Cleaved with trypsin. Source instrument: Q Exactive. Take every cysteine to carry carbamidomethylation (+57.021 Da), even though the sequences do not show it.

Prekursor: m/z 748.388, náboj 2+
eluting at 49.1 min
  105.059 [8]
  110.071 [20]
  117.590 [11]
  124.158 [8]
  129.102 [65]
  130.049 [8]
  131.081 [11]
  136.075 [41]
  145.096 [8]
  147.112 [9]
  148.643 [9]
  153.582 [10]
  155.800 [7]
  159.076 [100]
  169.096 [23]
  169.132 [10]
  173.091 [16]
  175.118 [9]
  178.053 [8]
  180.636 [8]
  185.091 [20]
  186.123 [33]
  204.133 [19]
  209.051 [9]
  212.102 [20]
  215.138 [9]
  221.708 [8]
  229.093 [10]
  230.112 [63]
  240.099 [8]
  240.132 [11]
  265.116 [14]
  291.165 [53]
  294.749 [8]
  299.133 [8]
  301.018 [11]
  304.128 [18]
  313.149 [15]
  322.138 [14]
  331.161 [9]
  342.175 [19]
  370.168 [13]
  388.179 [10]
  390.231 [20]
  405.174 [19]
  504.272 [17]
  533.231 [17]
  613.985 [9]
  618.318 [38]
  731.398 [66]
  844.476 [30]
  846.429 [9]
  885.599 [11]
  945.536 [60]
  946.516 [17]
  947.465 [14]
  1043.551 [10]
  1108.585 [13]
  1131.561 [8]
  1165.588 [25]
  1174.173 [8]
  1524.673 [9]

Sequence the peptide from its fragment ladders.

The precursor, m/z 748.388 with charge state 2+, has neutral mass 1494.761 Da.

y-ion series, C-terminus onward, starting at 19.018 (water plus a proton):
y1 147.112: +128.094 = K
y2 204.133: +57.021 = G
y3 291.165: +87.032 = S
y4 390.231: +99.066 = V
y5 504.272: +114.041 = N
y6 618.318: +114.046 = N
y7 731.398: +113.080 = L/I
y8 844.476: +113.078 = L/I
y9 945.536: +101.060 = T
y10 1108.585: +163.049 = Y
Subtract the last y ion from the whole peptide (MH+): 387.18 = a gap, left open

b series, read from the N-terminus, beginning at a proton (1.007):
b2 159.076: +158.069 = a mass that would fit A + S, or G + T
b3 230.112: +71.036 = A
b4 331.161: +101.049 = T
b5 388.179: +57.018 = G

That gives [158.069]ATGYTLLNNVSGK; these steps do not settle the rest. L is written for L/I.

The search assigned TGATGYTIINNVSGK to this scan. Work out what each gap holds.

158.069: TG, 158.069 by calculation
Whole peptide: calculated 1494.768 Da, measured 1494.761.

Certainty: confident
Assignments:
| m/z | ion |
|---|---|
| 159.076 | b(2) |
| 731.398 | y(7) |
| 129.102 | y(1)-H2O |
| 230.112 | b(3) |
| 945.536 | y(9) |
| 291.165 | y(3) |
| 136.075 | Y immonium |
| 618.318 | y(6) |
| 186.123 | y(2)-H2O |
| 844.476 | y(8) |
| 390.231 | y(4) |
| 212.102 | b(3)-H2O |
| 204.133 | y(2) |
| 342.175 | int INN |
| 304.128 | int TGY-H2O |
| 533.231 | b(6)-H2O |
| 504.272 | y(5) |
| 173.091 | int AT |
| 313.149 | b(4)-H2O |
| 322.138 | int TGY |
| 265.116 | int YT |
| 1108.585 | y(10) |
| 370.168 | b(5)-H2O |
| 131.081 | a(2) |
| 388.179 | b(5) |
| 229.093 | int NN |
| 331.161 | b(4) |
| 215.138 | int TI |
| 147.112 | y(1) |
| 145.096 | int AT-CO |